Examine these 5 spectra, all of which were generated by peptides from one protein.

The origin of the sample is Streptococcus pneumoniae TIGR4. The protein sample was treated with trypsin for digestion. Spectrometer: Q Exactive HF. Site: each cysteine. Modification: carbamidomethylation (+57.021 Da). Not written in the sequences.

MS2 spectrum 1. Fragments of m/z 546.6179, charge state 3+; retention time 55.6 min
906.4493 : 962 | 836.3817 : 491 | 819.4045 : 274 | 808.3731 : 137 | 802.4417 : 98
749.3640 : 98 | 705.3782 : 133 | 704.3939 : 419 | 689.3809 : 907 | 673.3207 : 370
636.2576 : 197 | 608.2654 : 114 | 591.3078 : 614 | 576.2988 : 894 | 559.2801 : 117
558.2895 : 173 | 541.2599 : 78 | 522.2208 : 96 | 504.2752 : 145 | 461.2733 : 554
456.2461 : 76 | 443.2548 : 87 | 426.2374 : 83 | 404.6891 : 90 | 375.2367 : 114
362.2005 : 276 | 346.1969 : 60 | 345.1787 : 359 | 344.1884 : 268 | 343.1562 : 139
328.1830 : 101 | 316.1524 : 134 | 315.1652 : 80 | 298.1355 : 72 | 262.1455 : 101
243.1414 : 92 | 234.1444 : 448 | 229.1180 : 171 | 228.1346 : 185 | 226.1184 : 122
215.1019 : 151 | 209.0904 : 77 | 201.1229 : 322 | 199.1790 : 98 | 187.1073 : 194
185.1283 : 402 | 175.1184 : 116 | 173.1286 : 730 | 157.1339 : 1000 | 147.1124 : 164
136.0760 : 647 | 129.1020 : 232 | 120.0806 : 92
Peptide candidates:
#1 SLNKDDYIIDVQSK (99%)
Fragment matches:
906.4493 : 962 unassigned | 836.3817 : 491 b7 | 819.4045 : 274 unassigned | 808.3731 : 137 unassigned | 802.4417 : 98 unassigned
749.3640 : 98 unassigned | 705.3782 : 133 unassigned | 704.3939 : 419 unassigned | 689.3809 : 907 y6 | 673.3207 : 370 b6
636.2576 : 197 unassigned | 608.2654 : 114 unassigned | 591.3078 : 614 unassigned | 576.2988 : 894 y5 | 559.2801 : 117 y5-NH3
558.2895 : 173 b5 | 541.2599 : 78 b5-NH3 | 522.2208 : 96 KDDY internal | 504.2752 : 145 unassigned | 461.2733 : 554 y4
456.2461 : 76 IDVQ internal | 443.2548 : 87 b4 | 426.2374 : 83 b4-NH3 | 404.6891 : 90 unassigned | 375.2367 : 114 unassigned
362.2005 : 276 y3 | 346.1969 : 60 unassigned | 345.1787 : 359 y3-NH3 | 344.1884 : 268 y3-H2O | 343.1562 : 139 unassigned
328.1830 : 101 unassigned | 316.1524 : 134 unassigned | 315.1652 : 80 b3 | 298.1355 : 72 b3-NH3 | 262.1455 : 101 unassigned
243.1414 : 92 unassigned | 234.1444 : 448 y2 | 229.1180 : 171 ID internal | 228.1346 : 185 LN internal | 226.1184 : 122 unassigned
215.1019 : 151 DV internal | 209.0904 : 77 unassigned | 201.1229 : 322 b2 | 199.1790 : 98 unassigned | 187.1073 : 194 DV-CO internal
185.1283 : 402 unassigned | 175.1184 : 116 unassigned | 173.1286 : 730 a2 | 157.1339 : 1000 unassigned | 147.1124 : 164 y1
136.0760 : 647 immonium Y | 129.1020 : 232 y1-H2O | 120.0806 : 92 unassigned
Likely interfering peptide: ALSDLSELSR, charge 2, m/z 545.79; its peaks: y1 175.12, b2 185.13, y3 375.24, y4 504.28, y5 591.31, y6 704.39, y8 906.45

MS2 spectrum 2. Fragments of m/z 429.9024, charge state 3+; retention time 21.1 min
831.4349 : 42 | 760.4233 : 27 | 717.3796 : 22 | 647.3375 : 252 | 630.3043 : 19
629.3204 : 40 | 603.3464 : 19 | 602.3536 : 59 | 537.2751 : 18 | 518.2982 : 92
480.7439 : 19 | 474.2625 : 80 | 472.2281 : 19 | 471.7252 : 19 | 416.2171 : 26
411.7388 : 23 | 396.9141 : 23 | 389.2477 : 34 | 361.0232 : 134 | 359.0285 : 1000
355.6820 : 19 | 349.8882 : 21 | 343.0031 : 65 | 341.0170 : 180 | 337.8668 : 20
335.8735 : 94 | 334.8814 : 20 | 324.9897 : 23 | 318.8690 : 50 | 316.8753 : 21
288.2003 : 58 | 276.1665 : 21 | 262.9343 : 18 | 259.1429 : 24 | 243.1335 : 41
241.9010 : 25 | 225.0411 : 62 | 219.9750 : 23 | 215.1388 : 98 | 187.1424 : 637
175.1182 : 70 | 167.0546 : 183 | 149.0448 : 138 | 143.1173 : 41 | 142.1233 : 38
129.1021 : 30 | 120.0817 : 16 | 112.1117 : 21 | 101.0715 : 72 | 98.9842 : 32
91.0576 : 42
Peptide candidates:
#1 TIIENDKGEIR (99%)
Fragment matches:
831.4349 : 42 y7 | 760.4233 : 27 unassigned | 717.3796 : 22 y6 | 647.3375 : 252 unassigned | 630.3043 : 19 unassigned
629.3204 : 40 unassigned | 603.3464 : 19 unassigned | 602.3536 : 59 y5 | 537.2751 : 18 y9 2+ | 518.2982 : 92 unassigned
480.7439 : 19 y8 2+ | 474.2625 : 80 y4 | 472.2281 : 19 y8-NH3 2+ | 471.7252 : 19 y8-H2O 2+ | 416.2171 : 26 y7 2+
411.7388 : 23 unassigned | 396.9141 : 23 unassigned | 389.2477 : 34 unassigned | 361.0232 : 134 unassigned | 359.0285 : 1000 unassigned
355.6820 : 19 unassigned | 349.8882 : 21 unassigned | 343.0031 : 65 unassigned | 341.0170 : 180 unassigned | 337.8668 : 20 unassigned
335.8735 : 94 unassigned | 334.8814 : 20 unassigned | 324.9897 : 23 unassigned | 318.8690 : 50 unassigned | 316.8753 : 21 unassigned
288.2003 : 58 y2 | 276.1665 : 21 unassigned | 262.9343 : 18 unassigned | 259.1429 : 24 unassigned | 243.1335 : 41 unassigned
241.9010 : 25 unassigned | 225.0411 : 62 unassigned | 219.9750 : 23 unassigned | 215.1388 : 98 b2 | 187.1424 : 637 a2
175.1182 : 70 y1 | 167.0546 : 183 unassigned | 149.0448 : 138 unassigned | 143.1173 : 41 unassigned | 142.1233 : 38 unassigned
129.1021 : 30 unassigned | 120.0817 : 16 unassigned | 112.1117 : 21 unassigned | 101.0715 : 72 unassigned | 98.9842 : 32 unassigned
91.0576 : 42 unassigned

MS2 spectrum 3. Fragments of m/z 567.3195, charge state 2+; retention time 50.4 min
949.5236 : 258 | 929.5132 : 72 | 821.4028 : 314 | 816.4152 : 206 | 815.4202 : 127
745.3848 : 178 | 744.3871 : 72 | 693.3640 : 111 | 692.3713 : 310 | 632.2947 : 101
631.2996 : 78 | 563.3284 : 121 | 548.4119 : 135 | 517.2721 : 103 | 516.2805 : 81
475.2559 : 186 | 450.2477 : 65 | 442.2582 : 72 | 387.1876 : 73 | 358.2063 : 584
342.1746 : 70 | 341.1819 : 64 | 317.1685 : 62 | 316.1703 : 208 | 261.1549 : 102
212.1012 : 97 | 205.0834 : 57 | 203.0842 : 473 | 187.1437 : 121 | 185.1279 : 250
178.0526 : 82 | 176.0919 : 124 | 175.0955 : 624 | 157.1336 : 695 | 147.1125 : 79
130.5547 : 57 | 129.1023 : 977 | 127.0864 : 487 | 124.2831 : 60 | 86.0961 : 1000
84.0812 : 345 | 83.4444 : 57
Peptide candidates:
#1 AIKEELFQR (99%)
Fragment matches:
949.5236 : 258 y7 | 929.5132 : 72 unassigned | 821.4028 : 314 y6 | 816.4152 : 206 unassigned | 815.4202 : 127 unassigned
745.3848 : 178 unassigned | 744.3871 : 72 unassigned | 693.3640 : 111 unassigned | 692.3713 : 310 y5 | 632.2947 : 101 unassigned
631.2996 : 78 unassigned | 563.3284 : 121 y4 | 548.4119 : 135 unassigned | 517.2721 : 103 unassigned | 516.2805 : 81 unassigned
475.2559 : 186 y7 2+ | 450.2477 : 65 y3 | 442.2582 : 72 b4 | 387.1876 : 73 KEE internal | 358.2063 : 584 unassigned
342.1746 : 70 unassigned | 341.1819 : 64 unassigned | 317.1685 : 62 unassigned | 316.1703 : 208 unassigned | 261.1549 : 102 unassigned
212.1012 : 97 unassigned | 205.0834 : 57 unassigned | 203.0842 : 473 unassigned | 187.1437 : 121 unassigned | 185.1279 : 250 b2
178.0526 : 82 unassigned | 176.0919 : 124 unassigned | 175.0955 : 624 unassigned | 157.1336 : 695 a2 | 147.1125 : 79 unassigned
130.5547 : 57 unassigned | 129.1023 : 977 unassigned | 127.0864 : 487 unassigned | 124.2831 : 60 unassigned | 86.0961 : 1000 immonium L/I
84.0812 : 345 immonium K-NH3 | 83.4444 : 57 unassigned
Likely interfering peptide: AMIALDGTPNK, charge 2, m/z 565.80; its peaks: y1 147.11, b2 203.08, y2 261.15, b3 316.17, y3 358.21, y6 631.30, y7 744.39, y8 815.42

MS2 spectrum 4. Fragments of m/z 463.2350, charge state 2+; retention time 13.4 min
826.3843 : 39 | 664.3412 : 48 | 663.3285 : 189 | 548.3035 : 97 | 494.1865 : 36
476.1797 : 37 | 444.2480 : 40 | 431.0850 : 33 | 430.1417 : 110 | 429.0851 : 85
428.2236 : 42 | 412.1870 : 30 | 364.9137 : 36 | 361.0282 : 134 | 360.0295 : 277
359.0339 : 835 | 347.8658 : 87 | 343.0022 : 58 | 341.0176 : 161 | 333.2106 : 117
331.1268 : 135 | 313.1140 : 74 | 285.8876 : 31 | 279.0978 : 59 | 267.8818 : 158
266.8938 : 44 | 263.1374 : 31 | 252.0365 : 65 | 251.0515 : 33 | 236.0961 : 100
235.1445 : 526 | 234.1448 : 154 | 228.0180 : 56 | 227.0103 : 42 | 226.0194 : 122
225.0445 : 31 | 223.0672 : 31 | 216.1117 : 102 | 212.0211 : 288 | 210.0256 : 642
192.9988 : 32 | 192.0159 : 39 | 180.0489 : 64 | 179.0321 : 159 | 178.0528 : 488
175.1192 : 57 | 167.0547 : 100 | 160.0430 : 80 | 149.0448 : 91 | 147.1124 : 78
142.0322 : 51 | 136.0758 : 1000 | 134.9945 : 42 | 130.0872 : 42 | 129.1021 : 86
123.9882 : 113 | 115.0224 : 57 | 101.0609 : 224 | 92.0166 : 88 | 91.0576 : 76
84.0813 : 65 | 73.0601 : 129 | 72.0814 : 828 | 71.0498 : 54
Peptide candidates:
#1 VYDSQVSK (99%)
Fragment matches:
826.3843 : 39 y7 | 664.3412 : 48 unassigned | 663.3285 : 189 y6 | 548.3035 : 97 y5 | 494.1865 : 36 YDSQ internal
476.1797 : 37 unassigned | 444.2480 : 40 y4-NH3 | 431.0850 : 33 unassigned | 430.1417 : 110 unassigned | 429.0851 : 85 unassigned
428.2236 : 42 unassigned | 412.1870 : 30 unassigned | 364.9137 : 36 unassigned | 361.0282 : 134 unassigned | 360.0295 : 277 unassigned
359.0339 : 835 unassigned | 347.8658 : 87 unassigned | 343.0022 : 58 unassigned | 341.0176 : 161 unassigned | 333.2106 : 117 y3
331.1268 : 135 unassigned | 313.1140 : 74 unassigned | 285.8876 : 31 unassigned | 279.0978 : 59 unassigned | 267.8818 : 158 unassigned
266.8938 : 44 unassigned | 263.1374 : 31 b2 | 252.0365 : 65 unassigned | 251.0515 : 33 unassigned | 236.0961 : 100 unassigned
235.1445 : 526 a2 | 234.1448 : 154 y2 | 228.0180 : 56 unassigned | 227.0103 : 42 unassigned | 226.0194 : 122 unassigned
225.0445 : 31 unassigned | 223.0672 : 31 unassigned | 216.1117 : 102 unassigned | 212.0211 : 288 unassigned | 210.0256 : 642 unassigned
192.9988 : 32 unassigned | 192.0159 : 39 unassigned | 180.0489 : 64 unassigned | 179.0321 : 159 unassigned | 178.0528 : 488 unassigned
175.1192 : 57 unassigned | 167.0547 : 100 unassigned | 160.0430 : 80 unassigned | 149.0448 : 91 unassigned | 147.1124 : 78 y1
142.0322 : 51 unassigned | 136.0758 : 1000 immonium Y | 134.9945 : 42 unassigned | 130.0872 : 42 y1-NH3 | 129.1021 : 86 y1-H2O
123.9882 : 113 unassigned | 115.0224 : 57 unassigned | 101.0609 : 224 unassigned | 92.0166 : 88 unassigned | 91.0576 : 76 unassigned
84.0813 : 65 immonium K-NH3 | 73.0601 : 129 unassigned | 72.0814 : 828 immonium V | 71.0498 : 54 unassigned

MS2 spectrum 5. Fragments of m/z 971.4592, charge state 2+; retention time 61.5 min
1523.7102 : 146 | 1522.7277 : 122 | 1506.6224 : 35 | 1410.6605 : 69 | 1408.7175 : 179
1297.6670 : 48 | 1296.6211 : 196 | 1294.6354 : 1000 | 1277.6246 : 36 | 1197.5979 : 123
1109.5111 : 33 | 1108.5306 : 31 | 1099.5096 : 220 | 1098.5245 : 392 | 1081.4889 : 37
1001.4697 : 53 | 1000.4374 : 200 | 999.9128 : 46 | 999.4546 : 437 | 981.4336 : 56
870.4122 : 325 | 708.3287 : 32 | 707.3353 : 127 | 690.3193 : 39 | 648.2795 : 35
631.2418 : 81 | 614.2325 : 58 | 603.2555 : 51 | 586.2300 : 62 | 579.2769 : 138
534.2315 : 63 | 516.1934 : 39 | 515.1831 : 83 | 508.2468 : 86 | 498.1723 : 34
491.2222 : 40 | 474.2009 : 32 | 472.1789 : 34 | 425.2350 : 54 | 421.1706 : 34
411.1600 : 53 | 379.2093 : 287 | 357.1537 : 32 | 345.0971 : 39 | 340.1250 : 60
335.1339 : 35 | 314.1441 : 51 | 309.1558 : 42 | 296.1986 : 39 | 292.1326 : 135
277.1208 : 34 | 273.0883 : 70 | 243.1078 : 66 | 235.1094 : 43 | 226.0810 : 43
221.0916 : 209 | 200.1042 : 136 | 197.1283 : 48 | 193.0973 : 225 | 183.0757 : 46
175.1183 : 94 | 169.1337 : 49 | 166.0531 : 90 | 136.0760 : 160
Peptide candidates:
#1 GYAQNNPVVEYQAEGFR (99%)
Fragment matches:
1523.7102 : 146 unassigned | 1522.7277 : 122 y13 | 1506.6224 : 35 unassigned | 1410.6605 : 69 unassigned | 1408.7175 : 179 unassigned
1297.6670 : 48 unassigned | 1296.6211 : 196 unassigned | 1294.6354 : 1000 y11 | 1277.6246 : 36 y11-NH3 | 1197.5979 : 123 y10
1109.5111 : 33 unassigned | 1108.5306 : 31 unassigned | 1099.5096 : 220 unassigned | 1098.5245 : 392 y9 | 1081.4889 : 37 y9-NH3
1001.4697 : 53 unassigned | 1000.4374 : 200 unassigned | 999.9128 : 46 unassigned | 999.4546 : 437 y8 | 981.4336 : 56 y8-H2O
870.4122 : 325 y7 | 708.3287 : 32 unassigned | 707.3353 : 127 y6 | 690.3193 : 39 y6-NH3 | 648.2795 : 35 b6
631.2418 : 81 b6-NH3 | 614.2325 : 58 unassigned | 603.2555 : 51 unassigned | 586.2300 : 62 unassigned | 579.2769 : 138 unassigned
534.2315 : 63 b5 | 516.1934 : 39 unassigned | 515.1831 : 83 unassigned | 508.2468 : 86 y4 | 498.1723 : 34 unassigned
491.2222 : 40 y4-NH3 | 474.2009 : 32 unassigned | 472.1789 : 34 unassigned | 425.2350 : 54 unassigned | 421.1706 : 34 EYQ internal
411.1600 : 53 unassigned | 379.2093 : 287 y3 | 357.1537 : 32 QNN internal | 345.0971 : 39 unassigned | 340.1250 : 60 unassigned
335.1339 : 35 unassigned | 314.1441 : 51 AQN internal | 309.1558 : 42 unassigned | 296.1986 : 39 PVV internal | 292.1326 : 135 b3
277.1208 : 34 unassigned | 273.0883 : 70 unassigned | 243.1078 : 66 QN internal | 235.1094 : 43 YA internal | 226.0810 : 43 unassigned
221.0916 : 209 b2 | 200.1042 : 136 AQ internal | 197.1283 : 48 PV internal | 193.0973 : 225 a2 | 183.0757 : 46 unassigned
175.1183 : 94 y1 | 169.1337 : 49 PV-CO internal | 166.0531 : 90 unassigned | 136.0760 : 160 immonium Y

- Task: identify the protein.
  Protein translocase subunit SecA 1 (secA1, Q97PD6).

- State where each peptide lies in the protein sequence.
  TIIENDKGEIR (7-17), SLNKDDYIIDVQSK (244-257), AIKEELFQR (681-689), VYDSQVSK (693-700), GYAQNNPVVEYQAEGFR (741-757).

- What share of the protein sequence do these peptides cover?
  They account for 59 of the protein's 837 residues (7%).